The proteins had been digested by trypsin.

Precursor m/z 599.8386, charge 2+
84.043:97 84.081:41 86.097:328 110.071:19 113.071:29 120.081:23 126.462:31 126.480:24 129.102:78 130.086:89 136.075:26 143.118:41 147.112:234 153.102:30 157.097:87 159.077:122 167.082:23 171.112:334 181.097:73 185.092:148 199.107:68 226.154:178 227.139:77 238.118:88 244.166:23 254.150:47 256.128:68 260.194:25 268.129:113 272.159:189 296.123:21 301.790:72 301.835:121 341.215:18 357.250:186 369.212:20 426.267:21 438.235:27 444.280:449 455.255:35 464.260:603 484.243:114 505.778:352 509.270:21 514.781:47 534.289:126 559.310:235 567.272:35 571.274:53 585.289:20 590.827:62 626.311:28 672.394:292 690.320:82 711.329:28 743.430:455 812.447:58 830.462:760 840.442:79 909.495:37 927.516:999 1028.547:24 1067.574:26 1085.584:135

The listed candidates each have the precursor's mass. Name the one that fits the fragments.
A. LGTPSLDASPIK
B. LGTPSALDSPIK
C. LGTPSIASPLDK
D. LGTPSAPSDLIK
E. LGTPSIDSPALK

It is B, LGTPSALDSPIK.

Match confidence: 99%
Assigned peaks:
927.516	y9
830.462	y8
464.260	y9²⁺
743.430	y7
444.280	y4
505.778	y10-H2O²⁺
171.112	b2
86.097	L/I immonium
672.394	y6
559.310	y5
147.112	y1
272.159	b3
357.250	y3
185.092	internal PS
1085.584	y11
534.289	y11-H2O²⁺
159.077	internal GT
484.243	internal PSALD
130.086	y1-NH3
238.118	internal GTP-H2O
157.097	internal PS-CO
129.102	y1-H2O
181.097	internal TP-H2O
256.128	internal GTP
199.107	internal TP
590.827	parent-H2O²⁺
812.447	y8-H2O
571.274	internal PSALDS
514.781	y10²⁺
254.150	b3-H2O
84.081	K-NH3 immonium
143.118	a2
909.495	y9-H2O
455.255	y9-H2O²⁺
153.102	b2-H2O
438.235	b5-H2O
1067.574	y11-H2O
260.194	y2
1028.547	y10
167.082	internal PS-H2O
244.166	a3
509.270	b6-H2O
426.267	y4-H2O
369.212	b4
341.215	a4